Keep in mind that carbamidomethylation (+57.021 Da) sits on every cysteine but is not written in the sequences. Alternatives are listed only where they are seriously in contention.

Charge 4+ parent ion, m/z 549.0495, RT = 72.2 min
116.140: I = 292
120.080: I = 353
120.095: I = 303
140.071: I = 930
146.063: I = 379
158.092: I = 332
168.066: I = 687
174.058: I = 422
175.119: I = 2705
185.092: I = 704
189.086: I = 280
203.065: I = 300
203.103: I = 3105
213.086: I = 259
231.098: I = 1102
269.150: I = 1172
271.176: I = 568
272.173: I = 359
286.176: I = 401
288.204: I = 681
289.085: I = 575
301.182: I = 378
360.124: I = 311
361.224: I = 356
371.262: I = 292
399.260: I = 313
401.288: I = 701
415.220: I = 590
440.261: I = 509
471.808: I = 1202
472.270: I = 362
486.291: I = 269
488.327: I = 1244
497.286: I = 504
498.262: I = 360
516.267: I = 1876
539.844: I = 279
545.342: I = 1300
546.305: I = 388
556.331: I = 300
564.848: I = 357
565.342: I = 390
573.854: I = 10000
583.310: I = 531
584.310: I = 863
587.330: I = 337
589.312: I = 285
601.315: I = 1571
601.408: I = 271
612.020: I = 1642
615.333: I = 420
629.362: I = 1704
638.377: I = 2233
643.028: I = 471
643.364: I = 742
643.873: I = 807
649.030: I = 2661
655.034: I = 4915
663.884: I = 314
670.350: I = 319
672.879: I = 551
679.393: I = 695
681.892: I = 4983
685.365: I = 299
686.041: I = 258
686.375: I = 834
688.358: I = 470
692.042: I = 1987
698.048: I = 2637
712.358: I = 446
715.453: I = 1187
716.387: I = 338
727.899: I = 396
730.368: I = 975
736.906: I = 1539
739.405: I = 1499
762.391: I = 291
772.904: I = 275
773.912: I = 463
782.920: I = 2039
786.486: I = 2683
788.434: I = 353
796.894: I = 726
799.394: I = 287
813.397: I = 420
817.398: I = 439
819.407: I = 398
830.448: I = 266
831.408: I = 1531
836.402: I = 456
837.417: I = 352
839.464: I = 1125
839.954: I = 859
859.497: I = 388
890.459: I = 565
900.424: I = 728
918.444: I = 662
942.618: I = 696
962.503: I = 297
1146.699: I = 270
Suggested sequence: TEEK[Dimethyl]ISDSEGFK[Dimethyl]ANLSLLR
P(correct): 90%
Modified residues: dimethylation on K4 and dimethylation on K12; Calculated monoisotopic mass: 2192.1689 Da; Mass error: +0.0 ppm; Explained intensity: 63%; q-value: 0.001; Protein's organism: Mus musculus; Precursor neutral mass: 2192.169 Da; Residues the ladder does not order: L15-S16
Fragment matches: 573.854 y10 2+, 681.892 y12 2+, 655.034 y17 3+, 203.103 a2, 175.119 y1, 786.486 y7, 698.048 y18 3+, 638.377 y11 2+, 782.920 y14 2+, 516.267 b4, 612.020 y16 3+, 831.408 b7, 739.405 y13 2+, 545.342 y9 2+, 471.808 y8 2+, 715.453 y6, 839.464 y15 2+, 231.098 b2, 900.424 b8-H2O, 796.894 b14 2+, 401.288 y3, 942.618 y8, 288.204 y2, 918.444 b8, 415.220 internal EEK[Dimethyl], 271.176 y2-NH3, 672.879 y12-H2O 2+, 773.912 y14-H2O 2+, 813.397 b7-H2O, 286.176 internal EK[Dimethyl], 565.342 y10-NH3 2+, 498.262 b4-H2O, 564.848 y10-H2O 2+, 361.224 internal GFK[Dimethyl], 120.080 imm. F, 716.387 b6, 158.092 y1-NH3, 399.260 internal EK[Dimethyl]I, 203.065 internal SD, 601.408 y5, 1146.699 y10, 486.291 internal EK[Dimethyl]IS, 213.086 b2-H2O

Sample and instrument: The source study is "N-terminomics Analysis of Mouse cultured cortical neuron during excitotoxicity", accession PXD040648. Species of origin: Mus musculus. Sample details: strain: C57BL/6; material: primary cortical neurons (embryonic, 7 days in vitro); medium: neurobasal medium with B27; extract: N-terminal peptide enrichment (TAILS); fraction: fraction 1. Peptides were produced with trypsin as the protease. The instrument was LTQ Orbitrap, and the fragmentation method was HCD.